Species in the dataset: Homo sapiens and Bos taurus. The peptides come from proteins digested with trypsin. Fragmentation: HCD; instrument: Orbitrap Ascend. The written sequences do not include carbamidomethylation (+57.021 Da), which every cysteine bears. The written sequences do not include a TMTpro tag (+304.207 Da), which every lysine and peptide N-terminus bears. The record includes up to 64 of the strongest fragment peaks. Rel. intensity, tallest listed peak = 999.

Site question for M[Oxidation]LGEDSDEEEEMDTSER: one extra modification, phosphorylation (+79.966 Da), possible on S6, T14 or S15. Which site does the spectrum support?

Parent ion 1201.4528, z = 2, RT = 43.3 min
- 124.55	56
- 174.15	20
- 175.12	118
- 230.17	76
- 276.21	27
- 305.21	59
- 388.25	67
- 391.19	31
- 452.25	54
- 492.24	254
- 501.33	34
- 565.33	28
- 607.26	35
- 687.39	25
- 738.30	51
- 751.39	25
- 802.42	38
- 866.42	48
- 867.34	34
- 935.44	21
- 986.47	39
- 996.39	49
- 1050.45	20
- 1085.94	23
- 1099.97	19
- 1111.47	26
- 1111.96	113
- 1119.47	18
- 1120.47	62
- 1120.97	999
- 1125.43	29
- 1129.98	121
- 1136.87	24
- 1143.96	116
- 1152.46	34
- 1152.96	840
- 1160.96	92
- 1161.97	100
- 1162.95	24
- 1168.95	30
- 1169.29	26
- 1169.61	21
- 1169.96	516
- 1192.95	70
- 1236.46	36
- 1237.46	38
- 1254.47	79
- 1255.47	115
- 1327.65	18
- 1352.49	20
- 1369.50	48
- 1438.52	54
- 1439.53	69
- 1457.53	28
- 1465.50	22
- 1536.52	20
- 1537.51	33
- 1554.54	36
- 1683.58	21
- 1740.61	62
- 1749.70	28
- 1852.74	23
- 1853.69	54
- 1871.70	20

Supporting ion data: y4 at 492.24, y6 at 738.30 and y10 at 1254.47. Fit: S6, not T14. The observation of y4 at 492.24, y6 at 738.30 and y10 at 1254.47 is consistent with S6 and inconsistent with S15. The site turns out to be S6: M[Oxidation]LGEDS[Phospho]DEEEEMDTSER.

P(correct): 0.99
Fragment assignments: 175.12 = y1 | 391.19 = y3 | 492.24 = y4 | 607.26 = y5 | 738.30 = y6 | 867.34 = y7 | 996.39 = y8 | 1125.43 = y9 | 1254.47 = y10 | 1369.50 = y11 | 452.25 = b1 | 565.33 = b2 | 751.39 = b4 | 866.42 = b5 | 1236.46 = y10-18 | 1438.52 = y12-98 | 501.33 = b2-64 | 687.39 = b4-64 | 802.42 = b5-64 | 935.44 = b6-98 | 1152.46 = p-98^2+ | 1192.95 = p-17^2+ | 305.21 = whole tag | 1237.46 = y10-18 M+1 | 1255.47 = y10 M+1 | 1439.53 = y12-98 M+1